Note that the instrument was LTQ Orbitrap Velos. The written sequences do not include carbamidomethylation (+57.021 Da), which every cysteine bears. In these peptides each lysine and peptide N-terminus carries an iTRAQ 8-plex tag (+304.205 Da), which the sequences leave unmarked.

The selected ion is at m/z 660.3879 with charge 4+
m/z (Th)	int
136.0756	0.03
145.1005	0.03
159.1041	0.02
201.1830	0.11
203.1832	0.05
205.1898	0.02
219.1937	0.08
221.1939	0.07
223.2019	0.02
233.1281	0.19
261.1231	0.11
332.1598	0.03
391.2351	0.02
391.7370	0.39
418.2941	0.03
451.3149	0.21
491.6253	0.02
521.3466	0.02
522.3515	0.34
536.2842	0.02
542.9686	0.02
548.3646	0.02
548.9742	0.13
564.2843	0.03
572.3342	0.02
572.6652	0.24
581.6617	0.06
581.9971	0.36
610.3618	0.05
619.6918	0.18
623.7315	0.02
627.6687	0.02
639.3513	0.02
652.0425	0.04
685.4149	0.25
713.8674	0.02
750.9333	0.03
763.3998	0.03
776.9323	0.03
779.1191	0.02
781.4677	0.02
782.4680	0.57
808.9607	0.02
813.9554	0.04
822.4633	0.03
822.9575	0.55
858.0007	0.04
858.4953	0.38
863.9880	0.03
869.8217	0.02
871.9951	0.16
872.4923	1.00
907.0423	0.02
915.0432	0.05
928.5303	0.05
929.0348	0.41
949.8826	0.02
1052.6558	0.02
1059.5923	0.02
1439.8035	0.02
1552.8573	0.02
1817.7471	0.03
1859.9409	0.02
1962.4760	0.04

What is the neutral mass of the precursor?
2637.522 Da. Working: subtract the proton mass 1.00728 from the m/z, then multiply by 4.

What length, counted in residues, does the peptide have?
Residues: 15.

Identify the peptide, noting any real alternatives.
IKSDRYESGVIPYAK
Estimated probability: 99%

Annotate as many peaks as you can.
| m/z | ion |
|---|---|
| 136.08 | imm. Y |
| 233.13 | internal PY-CO |
| 261.12 | internal PY |
| 332.16 | internal PYA |
| 391.74 | y4 2+ |
| 418.29 | b1 |
| 451.31 | y1 |
| 522.35 | y2 |
| 548.97 | b9 3+ |
| 582.00 | b10 3+ |
| 619.69 | b11 3+ |
| 652.04 | b12 3+ |
| 685.41 | y3 |
| 750.93 | b7 2+ |
| 782.47 | y4 |
| 813.96 | b9-H2O 2+ |
| 822.96 | b9 2+ |
| 872.49 | b10 2+ |
| 929.03 | b11 2+ |
| 1052.66 | b4 |